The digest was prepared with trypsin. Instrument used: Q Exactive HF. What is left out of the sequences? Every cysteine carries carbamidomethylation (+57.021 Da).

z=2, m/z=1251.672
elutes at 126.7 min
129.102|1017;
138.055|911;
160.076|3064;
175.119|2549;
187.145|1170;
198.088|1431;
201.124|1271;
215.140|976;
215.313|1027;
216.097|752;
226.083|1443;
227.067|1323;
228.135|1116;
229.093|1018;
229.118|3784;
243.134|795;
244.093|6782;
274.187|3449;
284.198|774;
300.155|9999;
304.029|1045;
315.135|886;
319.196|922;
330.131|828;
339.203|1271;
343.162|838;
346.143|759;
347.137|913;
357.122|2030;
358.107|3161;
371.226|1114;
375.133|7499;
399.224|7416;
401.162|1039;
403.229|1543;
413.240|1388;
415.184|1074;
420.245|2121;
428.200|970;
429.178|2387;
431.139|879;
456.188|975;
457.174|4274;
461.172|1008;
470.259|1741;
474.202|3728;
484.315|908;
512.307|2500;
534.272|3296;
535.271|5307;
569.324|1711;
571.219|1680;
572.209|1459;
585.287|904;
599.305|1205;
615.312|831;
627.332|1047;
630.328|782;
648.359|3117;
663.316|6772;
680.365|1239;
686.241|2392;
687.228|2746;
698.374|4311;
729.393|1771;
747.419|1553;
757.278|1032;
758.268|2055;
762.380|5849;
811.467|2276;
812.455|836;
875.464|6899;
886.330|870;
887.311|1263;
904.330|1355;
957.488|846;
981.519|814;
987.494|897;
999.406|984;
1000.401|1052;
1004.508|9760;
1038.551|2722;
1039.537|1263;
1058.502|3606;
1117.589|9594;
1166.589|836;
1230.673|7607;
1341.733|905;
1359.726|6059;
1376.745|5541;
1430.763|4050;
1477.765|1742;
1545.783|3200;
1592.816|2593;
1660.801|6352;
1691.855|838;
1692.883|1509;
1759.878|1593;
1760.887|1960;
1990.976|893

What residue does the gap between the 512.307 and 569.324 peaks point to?
Measured gap 57.017 versus residue mass 57.021: a match to glycine (G).

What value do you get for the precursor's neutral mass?
From (m/z − 1.00728) × 2 we get 2501.329 Da.

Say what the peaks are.
319.196 = y3 +TAK, 420.245 = y4 +T, 535.271 = y5 +N[Deamidated], 648.359 = y6 +I, 747.419 = y7 +V, 981.519 = y9 +SF, 1038.551 = y10 +G, 1166.589 = y11 +Q, 1376.745 = y13 +PL, 1477.765 = y14 +T, 1592.816 = y15 +D, 1691.855 = y16 +V, 229.118 = b2 +DI, 300.155 = b3 +A, 399.224 = b4 +V, 512.307 = b5 +L, 569.324 = b6 +G, 698.374 = b7 +E, 811.467 = b8 +L, 129.102 = y1-18, 1359.726 = y13-17, 987.494 = y19-17(2+), 680.365 = b7-18, 201.124 = a2, 371.226 = a4, 484.315 = a5, 284.198 = internal IAV, 339.203 = internal PLQ, 413.240 = internal LGEL, 630.328 = internal PLQGSF

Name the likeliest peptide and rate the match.
1) DIAVLGELVDTPLQGSFVIN[Deamidated]TTAK, probability 99%

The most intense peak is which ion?
The ion b3 accounts for m/z 300.155: the first 3 residues (DIA), charge 1+.

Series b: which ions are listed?
b2, b3, b4, b5, b6, b7 and b8.